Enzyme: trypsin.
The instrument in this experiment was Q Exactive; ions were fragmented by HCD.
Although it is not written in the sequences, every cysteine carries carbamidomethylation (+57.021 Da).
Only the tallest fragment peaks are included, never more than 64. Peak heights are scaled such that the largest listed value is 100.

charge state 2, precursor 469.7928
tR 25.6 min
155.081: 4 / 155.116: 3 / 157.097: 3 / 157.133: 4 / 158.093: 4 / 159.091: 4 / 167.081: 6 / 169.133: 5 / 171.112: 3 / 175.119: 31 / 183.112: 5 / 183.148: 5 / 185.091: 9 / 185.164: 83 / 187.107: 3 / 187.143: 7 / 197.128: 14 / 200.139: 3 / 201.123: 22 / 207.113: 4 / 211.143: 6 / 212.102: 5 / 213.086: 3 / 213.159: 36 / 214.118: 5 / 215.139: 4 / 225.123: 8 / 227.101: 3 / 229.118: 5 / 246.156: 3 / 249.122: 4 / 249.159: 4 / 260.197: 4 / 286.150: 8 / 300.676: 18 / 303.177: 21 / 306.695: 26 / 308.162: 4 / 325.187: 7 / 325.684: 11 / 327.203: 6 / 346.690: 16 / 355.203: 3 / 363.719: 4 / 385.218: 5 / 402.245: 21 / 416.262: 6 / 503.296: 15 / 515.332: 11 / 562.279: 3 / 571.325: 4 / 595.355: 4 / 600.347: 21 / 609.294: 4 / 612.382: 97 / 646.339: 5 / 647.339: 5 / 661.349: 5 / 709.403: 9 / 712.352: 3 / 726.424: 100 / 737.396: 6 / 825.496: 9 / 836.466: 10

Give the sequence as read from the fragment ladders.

Precursor record: m/z 469.7928 | charge 2+ | neutral mass 937.571 Da.

y ladder, starting at 19.018 for water plus a proton, read from the C-terminus:
y1 175.119: +156.101 = R
y2 303.177: +128.058 = Q
y3 402.245: +99.068 = V
y4 515.332: +113.087 = L/I
y5 612.382: +97.050 = P
y6 726.424: +114.042 = N
y7 825.496: +99.072 = V
From the last y ion to the intact peptide (MH+): 113.08 = L/I

The b ions, taken from the N-terminus, build up from a proton (1.007):
b2 213.159: +212.152 = a gap consistent with L/I + V
b3 327.203: +114.044 = N

Result: LVNPLVQR, 937.571 Da (calculated). Telling L from I takes more than these masses.

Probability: 0.99
Labelled peaks: 175.119 (y1); 303.177 (y2); 402.245 (y3); 515.332 (y4); 612.382 (y5); 306.695 (y5^2); 726.424 (y6); 363.719 (y6^2); 825.496 (y7); 213.159 (b2); 327.203 (b3); 158.093 (y1-NH3); 286.150 (y2-NH3); 385.218 (y3-NH3); 595.355 (y5-NH3); 709.403 (y6-NH3); 355.203 (y6-NH3^2); 185.164 (a2); 183.148 (int PL-CO); 211.143 (int PL); 212.102 (int NP); 214.118 (int VN); 325.187 (int NPL)